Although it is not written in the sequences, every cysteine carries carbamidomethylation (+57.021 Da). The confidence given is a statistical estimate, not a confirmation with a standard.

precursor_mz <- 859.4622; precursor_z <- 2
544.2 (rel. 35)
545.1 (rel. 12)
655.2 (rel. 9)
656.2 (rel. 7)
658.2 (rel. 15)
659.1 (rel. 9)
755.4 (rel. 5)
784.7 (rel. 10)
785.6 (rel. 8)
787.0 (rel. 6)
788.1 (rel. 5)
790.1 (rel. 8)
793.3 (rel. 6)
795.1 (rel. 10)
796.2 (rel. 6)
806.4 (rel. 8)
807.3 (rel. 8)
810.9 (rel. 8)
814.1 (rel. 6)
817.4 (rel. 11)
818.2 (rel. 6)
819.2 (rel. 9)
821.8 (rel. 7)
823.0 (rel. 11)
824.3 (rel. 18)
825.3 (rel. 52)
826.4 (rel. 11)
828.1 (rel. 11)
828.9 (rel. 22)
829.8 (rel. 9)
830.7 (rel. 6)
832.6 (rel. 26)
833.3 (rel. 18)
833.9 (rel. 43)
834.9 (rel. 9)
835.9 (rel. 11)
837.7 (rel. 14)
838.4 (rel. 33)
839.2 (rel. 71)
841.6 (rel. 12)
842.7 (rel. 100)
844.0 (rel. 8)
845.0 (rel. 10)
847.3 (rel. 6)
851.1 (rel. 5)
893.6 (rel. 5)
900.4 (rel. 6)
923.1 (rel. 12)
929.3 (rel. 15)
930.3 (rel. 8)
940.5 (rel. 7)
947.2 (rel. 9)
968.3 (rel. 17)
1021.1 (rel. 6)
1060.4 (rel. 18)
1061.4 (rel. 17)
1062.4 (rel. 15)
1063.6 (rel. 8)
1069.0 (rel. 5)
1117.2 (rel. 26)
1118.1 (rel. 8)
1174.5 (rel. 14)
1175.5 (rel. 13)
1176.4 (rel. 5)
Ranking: unknown
Observed mass: 1716.910 Da

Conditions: Experimental condition: material: liver. The peptides result from digestion with trypsin. MS2 fragmentation method: CID. The fragment scans are low resolution (about ±0.5 m/z).